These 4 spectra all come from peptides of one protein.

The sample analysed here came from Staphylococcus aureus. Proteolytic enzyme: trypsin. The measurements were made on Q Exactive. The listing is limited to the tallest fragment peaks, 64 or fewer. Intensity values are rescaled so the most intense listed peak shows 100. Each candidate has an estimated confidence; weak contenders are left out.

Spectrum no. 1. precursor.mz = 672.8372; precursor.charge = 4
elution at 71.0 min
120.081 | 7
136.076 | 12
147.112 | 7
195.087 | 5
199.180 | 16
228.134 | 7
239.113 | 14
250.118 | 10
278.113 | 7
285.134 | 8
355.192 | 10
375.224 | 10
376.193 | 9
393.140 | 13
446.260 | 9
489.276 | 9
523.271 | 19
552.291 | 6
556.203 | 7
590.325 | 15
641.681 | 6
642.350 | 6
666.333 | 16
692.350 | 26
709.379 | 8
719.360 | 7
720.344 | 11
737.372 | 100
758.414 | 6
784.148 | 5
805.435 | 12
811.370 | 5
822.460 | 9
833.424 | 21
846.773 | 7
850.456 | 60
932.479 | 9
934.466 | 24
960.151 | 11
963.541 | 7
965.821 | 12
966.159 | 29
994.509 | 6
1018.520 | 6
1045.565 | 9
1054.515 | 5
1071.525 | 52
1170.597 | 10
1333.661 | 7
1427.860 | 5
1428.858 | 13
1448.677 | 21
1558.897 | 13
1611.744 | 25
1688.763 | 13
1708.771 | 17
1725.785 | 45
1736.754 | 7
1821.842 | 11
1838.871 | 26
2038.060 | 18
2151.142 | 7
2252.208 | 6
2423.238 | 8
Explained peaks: 147.112 is y1 +K | 375.224 is y3 +ID | 446.260 is y4 +A | 833.424 is y7 +MQQ | 934.466 is y8 +T | 1071.525 is y9 +H | 1170.597 is y10 +V | 1333.661 is y11 +Y | 1448.677 is y12 +D | 1611.744 is y13 +Y | 1725.785 is y14 +N | 1838.871 is y15 +I | 285.134 is b2 +FH | 552.291 is b5 +GPL | 666.333 is b6 +N | 737.372 is b7 +A | 850.456 is b8 +L | 963.541 is b9 +I | 1708.771 is y14-NH3 | 1821.842 is y15-NH3 | 719.360 is b7-H2O | 720.344 is b7-NH3 | 709.379 is a7 | 822.460 is a8 | 195.087 is int(HG) | 228.134 is int(LN) | 239.113 is int(HT) | 250.118 is int(NY-CO) | 278.113 is int(NY) | 393.140 is int(NYD) | 556.203 is int(NYDY) | 120.081 is Imm-F | 136.076 is Imm-Y
First choice: FHGPLNALINYDYVHTMQQAIDK
Chance of being right: 99%

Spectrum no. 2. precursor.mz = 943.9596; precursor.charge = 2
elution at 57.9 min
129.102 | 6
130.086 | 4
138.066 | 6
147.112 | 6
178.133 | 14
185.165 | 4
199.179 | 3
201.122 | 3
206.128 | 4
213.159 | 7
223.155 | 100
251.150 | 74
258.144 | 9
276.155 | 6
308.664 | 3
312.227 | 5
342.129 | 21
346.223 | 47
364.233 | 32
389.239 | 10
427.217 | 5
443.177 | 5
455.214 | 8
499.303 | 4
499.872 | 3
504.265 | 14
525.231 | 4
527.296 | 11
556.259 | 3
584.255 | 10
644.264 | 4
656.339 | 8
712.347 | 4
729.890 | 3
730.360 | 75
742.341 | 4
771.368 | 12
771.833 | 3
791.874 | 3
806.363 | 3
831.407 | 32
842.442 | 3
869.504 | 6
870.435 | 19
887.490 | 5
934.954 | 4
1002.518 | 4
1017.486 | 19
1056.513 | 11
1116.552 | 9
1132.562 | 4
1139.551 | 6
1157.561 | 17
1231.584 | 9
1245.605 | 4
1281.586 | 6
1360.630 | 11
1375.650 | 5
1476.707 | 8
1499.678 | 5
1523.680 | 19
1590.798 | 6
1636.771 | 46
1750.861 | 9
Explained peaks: 147.112 is y1 +K | 276.155 is y2 +E | 389.239 is y3 +I | 504.265 is y4 +D | 730.360 is y6 +PE | 831.407 is y7 +T | 1017.486 is y8 +W | 1116.552 is y9 +V | 1231.584 is y10 +D | 1360.630 is y11 +E | 1523.680 is y12 +Y | 1636.771 is y13 +I | 251.150 is b2 +HI | 364.233 is b3 +I | 527.296 is b4 +Y | 656.339 is b5 +E | 771.368 is b6 +D | 870.435 is b7 +V | 1056.513 is b8 +W | 1157.561 is b9 +T | 129.102 is y1-H2O | 130.086 is y1-NH3 | 258.144 is y2-H2O | 712.347 is y6-H2O | 346.223 is b3-H2O | 1139.551 is b9-H2O | 223.155 is a2 | 499.303 is a4 | 842.442 is a7 | 934.954 is precursor-H2O 2+ | 342.129 is int(PED) | 443.177 is int(TPED) | 455.214 is int(PEDI) | 584.255 is int(PEDIE)
First choice: HIIYEDVWTPEDIEK
Chance of being right: 99%

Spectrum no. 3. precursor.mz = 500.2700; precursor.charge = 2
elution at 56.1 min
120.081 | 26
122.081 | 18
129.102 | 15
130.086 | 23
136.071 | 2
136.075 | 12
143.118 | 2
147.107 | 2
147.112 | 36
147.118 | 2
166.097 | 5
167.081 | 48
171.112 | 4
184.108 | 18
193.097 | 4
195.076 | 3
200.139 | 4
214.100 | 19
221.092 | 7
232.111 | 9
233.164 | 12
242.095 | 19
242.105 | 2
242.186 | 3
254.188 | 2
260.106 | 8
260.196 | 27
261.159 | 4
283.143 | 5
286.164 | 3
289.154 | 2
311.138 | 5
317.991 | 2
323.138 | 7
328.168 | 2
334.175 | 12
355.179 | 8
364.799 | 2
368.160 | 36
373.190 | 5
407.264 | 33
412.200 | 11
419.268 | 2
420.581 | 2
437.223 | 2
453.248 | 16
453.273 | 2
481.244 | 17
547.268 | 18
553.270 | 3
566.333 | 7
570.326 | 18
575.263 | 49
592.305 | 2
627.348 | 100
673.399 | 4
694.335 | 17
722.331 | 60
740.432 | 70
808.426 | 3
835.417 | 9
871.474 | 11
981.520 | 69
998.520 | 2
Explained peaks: 147.112 is y1 +K | 260.196 is y2 +I | 407.264 is y3 +F | 570.326 is y4 +Y | 627.348 is y5 +G | 740.432 is y6 +L | 871.474 is y7 +M | 260.106 is b2 +QM | 373.190 is b3 +L | 129.102 is y1-H2O | 130.086 is y1-NH3 | 242.186 is y2-H2O | 242.095 is b2-H2O | 355.179 is b3-H2O | 412.200 is b4-H2O | 575.263 is b5-H2O | 722.331 is b6-H2O | 835.417 is b7-H2O | 232.111 is a2 | 143.118 is int(LG-CO) | 171.112 is int(LG) | 193.097 is int(GY-CO) | 221.092 is int(GY) | 233.164 is int(FI-CO) | 261.159 is int(FI) | 283.143 is int(YF-CO) | 311.138 is int(YF) | 334.175 is int(LGY) | 368.160 is int(GYF) | 481.244 is int(LGYF) | 120.081 is Imm-F | 136.075 is Imm-Y
First choice: QMLGYFIK
Chance of being right: 99%

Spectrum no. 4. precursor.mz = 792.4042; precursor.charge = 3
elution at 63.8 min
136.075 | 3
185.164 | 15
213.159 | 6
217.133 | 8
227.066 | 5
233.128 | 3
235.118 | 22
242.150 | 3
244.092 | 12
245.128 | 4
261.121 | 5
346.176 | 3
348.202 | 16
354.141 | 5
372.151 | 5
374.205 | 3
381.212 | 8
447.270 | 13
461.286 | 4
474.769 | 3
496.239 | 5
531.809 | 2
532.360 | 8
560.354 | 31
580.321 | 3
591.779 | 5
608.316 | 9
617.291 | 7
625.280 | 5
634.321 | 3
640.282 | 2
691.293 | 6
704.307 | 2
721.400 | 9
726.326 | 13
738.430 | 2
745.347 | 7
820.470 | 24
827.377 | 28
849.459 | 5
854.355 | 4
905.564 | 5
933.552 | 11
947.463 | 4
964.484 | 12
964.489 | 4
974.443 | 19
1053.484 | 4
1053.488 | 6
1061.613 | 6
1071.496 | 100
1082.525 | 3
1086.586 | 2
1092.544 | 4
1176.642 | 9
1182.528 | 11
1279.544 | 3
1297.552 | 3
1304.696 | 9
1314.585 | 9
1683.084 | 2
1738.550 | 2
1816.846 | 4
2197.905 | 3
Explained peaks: 381.212 is y3 +YAK | 496.239 is y4 +D | 625.280 is y5 +E | 726.326 is y6 +T | 827.377 is y7 +T | 974.443 is y8 +F | 1071.496 is y9 +P | 1314.585 is y11 +DQ | 213.159 is b2 +VL | 447.270 is b4 +PH | 560.354 is b5 +I | 820.470 is b7 +PY | 933.552 is b8 +I | 1061.613 is b9 +Q | 1176.642 is b10 +D | 1304.696 is b11 +Q | 1053.488 is y9-H2O | 1182.528 is y10-NH3 | 1297.552 is y11-NH3 | 185.164 is a2 | 532.360 is a5 | 905.564 is a8 | 217.133 is int(PF-CO) | 233.128 is int(PY-CO) | 235.118 is int(PH) | 242.150 is int(IQ) | 244.092 is int(QD) | 245.128 is int(PF) | 261.121 is int(PY) | 346.176 is int(PFT) | 348.202 is int(LPH) | 372.151 is int(QDQ) | 374.205 is int(IPY) | 461.286 is int(LPHI) | 608.316 is int(PHIPY) | 617.291 is int(PYIQD) | 691.293 is int(PFTTED) | 721.400 is int(PHIPYI) | 745.347 is int(PYIQDQ) | 136.075 is Imm-Y
First choice: VLPHIPYIQDQPFTTEDYAK
Chance of being right: 99%

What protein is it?
4,4'-diaponeurosporene oxygenase (crtP, Q99R73).

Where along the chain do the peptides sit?
FHGPLNALINYDYVHTMQQAIDK (154-176), QMLGYFIK (185-192), VLPHIPYIQDQPFTTEDYAK (374-393), HIIYEDVWTPEDIEK (413-427).

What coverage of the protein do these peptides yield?
The sequence coverage is 66 of 497 residues, equal to 13%.